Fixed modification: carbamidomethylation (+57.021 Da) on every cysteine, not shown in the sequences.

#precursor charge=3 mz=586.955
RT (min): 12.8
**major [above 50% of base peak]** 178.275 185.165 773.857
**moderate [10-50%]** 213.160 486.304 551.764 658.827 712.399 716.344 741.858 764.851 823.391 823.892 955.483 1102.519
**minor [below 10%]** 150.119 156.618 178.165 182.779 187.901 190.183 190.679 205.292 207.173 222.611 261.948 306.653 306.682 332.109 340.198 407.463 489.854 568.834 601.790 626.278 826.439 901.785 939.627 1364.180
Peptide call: IVDDTIM[Oxidation]ENPEPNKK
Assignment confidence: 0.99
Modified residues: oxidation on M7; Elemental formula: C74H123N19O28S; Monoisotopic mass: 1757.8506 Da; Cleavages seen: 9 of 14; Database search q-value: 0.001; Source protein: Cohesin subunit SCC3 (IRR1, P40541); Taxon: Saccharomyces cerevisiae
Peaks accounted for:
y4: 486.304
y6: 712.399
y7: 826.439
y8: 955.483
y9: 1102.519
y9 2+: 551.764
y11 2+: 658.827
y12 2+: 716.344
y13 2+: 773.857
y14 2+: 823.391
b2: 213.160
y13-CH4SO 2+: 741.858
y13-H2O 2+: 764.851
a2: 185.165
DDT internal: 332.109
PNK internal: 340.198
y14 2+ M+1: 823.892

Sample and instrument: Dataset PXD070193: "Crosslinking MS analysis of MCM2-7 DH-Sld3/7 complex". The biological source of the sample is Saccharomyces cerevisiae. Recorded for this sample: run type: fraction series; material: purified MCM2-7 double hexamer-Sld3/Sld7 protein complex; treatment: BS3 crosslinking; dose: 5 mM BS3; extract: tryptic peptides, size exclusion enriched crosslinked peptides; fraction: SEC fraction 6. The sample was digested using trypsin. MS used: Orbitrap Fusion Lumos.